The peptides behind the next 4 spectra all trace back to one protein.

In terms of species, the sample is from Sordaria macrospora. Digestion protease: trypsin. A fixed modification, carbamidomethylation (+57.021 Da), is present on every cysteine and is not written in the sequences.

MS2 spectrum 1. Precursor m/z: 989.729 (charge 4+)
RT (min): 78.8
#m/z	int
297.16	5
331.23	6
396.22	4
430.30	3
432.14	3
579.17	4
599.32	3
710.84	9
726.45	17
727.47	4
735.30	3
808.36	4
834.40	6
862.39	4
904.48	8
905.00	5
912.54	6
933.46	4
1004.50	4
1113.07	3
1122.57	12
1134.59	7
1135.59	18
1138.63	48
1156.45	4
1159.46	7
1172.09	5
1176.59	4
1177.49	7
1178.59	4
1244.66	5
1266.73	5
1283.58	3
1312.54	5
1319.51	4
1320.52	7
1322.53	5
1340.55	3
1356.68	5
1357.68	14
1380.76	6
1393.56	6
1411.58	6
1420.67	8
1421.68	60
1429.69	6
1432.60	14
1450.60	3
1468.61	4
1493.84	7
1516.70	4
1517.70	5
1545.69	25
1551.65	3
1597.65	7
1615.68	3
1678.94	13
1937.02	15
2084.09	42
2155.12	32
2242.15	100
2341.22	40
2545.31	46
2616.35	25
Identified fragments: y3 +IAK 331.23; y4 +V 430.30; y7 +PAQ 726.45; y8 +W 912.54; y10 +PE 1138.63; y11 +K 1266.73; y12 +N 1380.76; y13 +L 1493.84; y15 +GQ 1678.94; y16^2 +E 904.48; y17 +E 1937.02; y18 +F 2084.09; y19 +A 2155.12; y20 +S 2242.15; y21 +V 2341.22; y22^2 +F 1244.66; y23 +G 2545.31; y24 +A 2616.35; b6 599.32; b11 1177.49; b12 +Y 1340.55; b13 +A 1411.58; b14 +G 1468.61; b15 +F 1615.68; y20-NH3^2 1113.07; b3-H2O 297.16; b11-H2O 1159.46; b12-H2O 1322.53; b13-H2O 1393.56; b14-H2O 1450.60; b15-H2O 1597.65; a12 1312.54; internal-PAQV 396.22; internal-SDND 432.14
Putative peptide: EKGQGVM(+15.99)SDNDYAGFVSAFEEGQLNKPEWPAQVIAK
Confidence: 0.99

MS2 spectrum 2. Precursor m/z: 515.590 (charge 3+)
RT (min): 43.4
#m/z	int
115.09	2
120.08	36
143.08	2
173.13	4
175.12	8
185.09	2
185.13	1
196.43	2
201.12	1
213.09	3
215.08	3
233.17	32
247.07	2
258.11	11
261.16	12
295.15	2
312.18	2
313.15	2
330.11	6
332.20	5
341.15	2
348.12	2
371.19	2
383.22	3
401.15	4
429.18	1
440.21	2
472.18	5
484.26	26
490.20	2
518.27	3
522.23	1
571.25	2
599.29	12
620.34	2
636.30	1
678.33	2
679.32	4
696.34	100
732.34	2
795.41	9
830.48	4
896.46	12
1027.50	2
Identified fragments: y1 +R 175.12; y2 +H 312.18; y3 +A 383.22; y4 +T 484.26; y5 +D 599.29; y6 +P 696.34; y7 +V 795.41; y8 +T 896.46; y9 +M 1027.50; b2 +FL 261.16; b3 +A 332.20; b5 +AD 518.27; y2-NH3 295.15; y6-H2O 678.33; y6-NH3 679.32; b7-H2O 732.34; a2 233.17; internal-AA-CO 115.09; internal-AA 143.08; internal-TV-CO 173.13; internal-PD-CO 185.09; internal-LA 185.13; internal-TV 201.12; internal-PD 213.09; internal-DM 247.07; internal-AAD 258.11; internal-DMT-H2O 330.11; internal-DMT 348.12; internal-LAAD 371.19; internal-PDTAH 522.23; imm(F) 120.08
Putative peptide: FLAADMTVPDTAHR
Confidence: 0.99

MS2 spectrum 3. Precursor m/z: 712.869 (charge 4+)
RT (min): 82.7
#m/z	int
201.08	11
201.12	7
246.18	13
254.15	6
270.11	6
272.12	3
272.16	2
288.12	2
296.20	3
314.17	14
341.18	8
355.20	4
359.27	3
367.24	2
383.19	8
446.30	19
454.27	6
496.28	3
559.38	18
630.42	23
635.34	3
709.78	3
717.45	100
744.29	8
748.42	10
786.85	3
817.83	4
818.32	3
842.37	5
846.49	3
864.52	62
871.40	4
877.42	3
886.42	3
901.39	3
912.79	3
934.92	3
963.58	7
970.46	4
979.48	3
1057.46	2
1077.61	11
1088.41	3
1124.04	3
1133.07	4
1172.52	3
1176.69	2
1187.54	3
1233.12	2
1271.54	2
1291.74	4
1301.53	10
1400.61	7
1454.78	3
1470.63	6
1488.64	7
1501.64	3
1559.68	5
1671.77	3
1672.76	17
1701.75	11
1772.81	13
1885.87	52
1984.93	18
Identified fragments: y2 +VK 246.18; y3 +I 359.27; y4 +S 446.30; y5 +L 559.38; y6 +A 630.42; y7 +S 717.45; y8 +F 864.52; y9 +V 963.58; y10 +N 1077.61; y11 +V 1176.69; y12 +D 1291.74; y13 +Y 1454.78; b3 +LAE 314.17; b14 1672.76; b15^2 +V 886.42; b16 +N 1885.87; b17 +V 1984.93; y8-H2O 846.49; y19-NH3^2 1124.04; b15-H2O^2 877.42; b16-NH3^2 934.92; internal-SI 201.12; internal-ASI-H2O 254.15; internal-AEA 272.12; internal-ASI 272.16
Putative peptide: LAEASIEDWKNHYDVNVFSALSIVK
Confidence: 0.99

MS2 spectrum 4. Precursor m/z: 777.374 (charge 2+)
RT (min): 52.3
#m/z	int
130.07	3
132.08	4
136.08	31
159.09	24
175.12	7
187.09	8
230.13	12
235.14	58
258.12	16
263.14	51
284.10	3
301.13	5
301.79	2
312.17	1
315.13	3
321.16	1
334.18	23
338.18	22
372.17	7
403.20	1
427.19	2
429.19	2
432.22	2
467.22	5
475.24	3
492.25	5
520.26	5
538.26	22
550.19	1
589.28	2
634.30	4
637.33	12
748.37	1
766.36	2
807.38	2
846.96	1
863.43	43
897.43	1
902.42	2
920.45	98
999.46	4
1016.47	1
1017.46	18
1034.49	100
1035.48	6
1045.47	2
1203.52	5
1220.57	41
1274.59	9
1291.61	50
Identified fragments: y1 +R 175.12; y2 +Y 338.18; y3 +E 467.22; y4 +A 538.26; y5 +V 637.33; y7 +PE 863.43; y7^2 432.22; y8 +G 920.45; y9 +N 1034.49; y10 +W 1220.57; y11 +A 1291.61; b2 +YV 263.14; b3 +A 334.18; b4 +W 520.26; b5 +N 634.30; y2-NH3 321.16; y9-NH3 1017.46; y11-NH3 1274.59; b9-NH3 999.46; a2 235.14; internal-AW-CO 230.13; internal-AW 258.12; internal-WN 301.13; internal-AWN 372.17; internal-AWNG 429.19; imm(Y) 136.08; imm(W) 159.09
Putative peptide: YVAWNGPEVAEYR
Confidence: 0.99

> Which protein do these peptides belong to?
Uncharacterized protein (SMACR_05462, A0A8S8ZMA1).

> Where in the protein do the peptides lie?
FLAADMTVPDTAHR (156-169), LAEASIEDWKNHYDVNVFSALSIVK (197-221), EKGQGVMSDNDYAGFVSAFEEGQLNKPEWPAQVIAK (293-328), YVAWNGPEVAEYR (341-353).

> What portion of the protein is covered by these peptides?
Coverage by residue: 88 of 356 (25%).